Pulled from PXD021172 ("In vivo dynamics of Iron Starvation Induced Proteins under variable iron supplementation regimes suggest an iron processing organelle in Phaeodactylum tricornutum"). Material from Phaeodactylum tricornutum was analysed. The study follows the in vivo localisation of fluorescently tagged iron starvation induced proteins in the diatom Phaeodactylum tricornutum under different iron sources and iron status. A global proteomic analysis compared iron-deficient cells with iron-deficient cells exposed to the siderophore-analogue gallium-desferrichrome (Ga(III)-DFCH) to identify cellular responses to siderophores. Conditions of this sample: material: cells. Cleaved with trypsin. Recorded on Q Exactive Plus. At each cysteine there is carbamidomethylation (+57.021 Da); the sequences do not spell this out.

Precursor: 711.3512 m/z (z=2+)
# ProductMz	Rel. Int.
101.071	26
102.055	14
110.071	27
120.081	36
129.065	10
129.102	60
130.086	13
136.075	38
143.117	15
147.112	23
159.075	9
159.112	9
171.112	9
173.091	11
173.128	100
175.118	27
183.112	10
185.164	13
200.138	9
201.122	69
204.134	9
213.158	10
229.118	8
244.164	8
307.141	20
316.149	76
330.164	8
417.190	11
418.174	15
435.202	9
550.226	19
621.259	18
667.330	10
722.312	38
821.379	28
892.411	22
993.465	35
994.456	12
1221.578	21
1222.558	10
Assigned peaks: 147.112 y1 +K | 307.141 y2 +C | 435.202 y3 +Q | 550.226 y4 +D | 621.259 y5 +A | 722.312 y6 +T | 821.379 y7 +V | 892.411 y8 +A | 993.465 y9 +T | 1221.578 y11 +DI | 201.122 b2 +TV | 316.149 b3 +D | 129.102 y1-H2O | 130.086 y1-NH3 | 417.190 y3-H2O | 418.174 y3-NH3 | 183.112 b2-H2O | 173.128 a2 | 143.117 int AV-CO | 171.112 int AV | 173.091 int TA | 229.118 int DI | 330.164 int DIT | 101.071 immonium Q
Top hit: TVDITAVTADQCK (confidence 99%)
Chemical formula: C58H100N16O23S
Error: +0.7 ppm
Explained intensity: 73%
Bond coverage: 11 of 12
Species: Phaeodactylum tricornutum
Observed mass: 1420.688 Da
Stretches of unproven order: T1-V2